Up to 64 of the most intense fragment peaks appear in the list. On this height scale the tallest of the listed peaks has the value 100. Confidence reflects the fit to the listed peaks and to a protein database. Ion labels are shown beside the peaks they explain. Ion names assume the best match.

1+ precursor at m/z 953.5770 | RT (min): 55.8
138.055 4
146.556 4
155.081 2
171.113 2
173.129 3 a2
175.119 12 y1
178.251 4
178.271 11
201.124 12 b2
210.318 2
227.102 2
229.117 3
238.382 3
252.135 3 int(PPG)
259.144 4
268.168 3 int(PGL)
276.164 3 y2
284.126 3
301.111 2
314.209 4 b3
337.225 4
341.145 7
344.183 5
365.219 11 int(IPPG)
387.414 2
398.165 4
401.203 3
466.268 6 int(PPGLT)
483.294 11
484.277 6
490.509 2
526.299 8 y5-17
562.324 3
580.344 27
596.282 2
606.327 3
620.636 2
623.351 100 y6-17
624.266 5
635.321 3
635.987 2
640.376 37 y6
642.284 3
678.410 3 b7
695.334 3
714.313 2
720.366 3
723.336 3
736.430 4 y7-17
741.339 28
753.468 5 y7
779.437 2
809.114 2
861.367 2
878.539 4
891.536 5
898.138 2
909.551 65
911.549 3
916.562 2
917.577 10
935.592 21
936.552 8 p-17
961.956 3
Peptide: TVIPPGLTR (0.98)
Modified residues: none | Chemical formula: C43H76N12O12 | Mass error: -0.9 ppm | Explained intensity: 42% | Bond coverage: 4 of 8 | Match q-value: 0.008 | Taxon: Homo sapiens | Residues the ladder does not order: T1-V2, P4-L7

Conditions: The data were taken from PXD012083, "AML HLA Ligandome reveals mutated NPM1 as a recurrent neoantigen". Sample source (organism): Homo sapiens. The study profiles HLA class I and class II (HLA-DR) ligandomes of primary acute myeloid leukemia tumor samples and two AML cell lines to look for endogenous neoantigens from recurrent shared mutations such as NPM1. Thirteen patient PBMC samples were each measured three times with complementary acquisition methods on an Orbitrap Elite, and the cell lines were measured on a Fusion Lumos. Conditions of this sample: clinical group: acute myeloid leukemia; extract: HLA-bound peptides (immunoprecipitation). No protease step here; the peptides were measured undigested. Fragment ions were generated by HCD.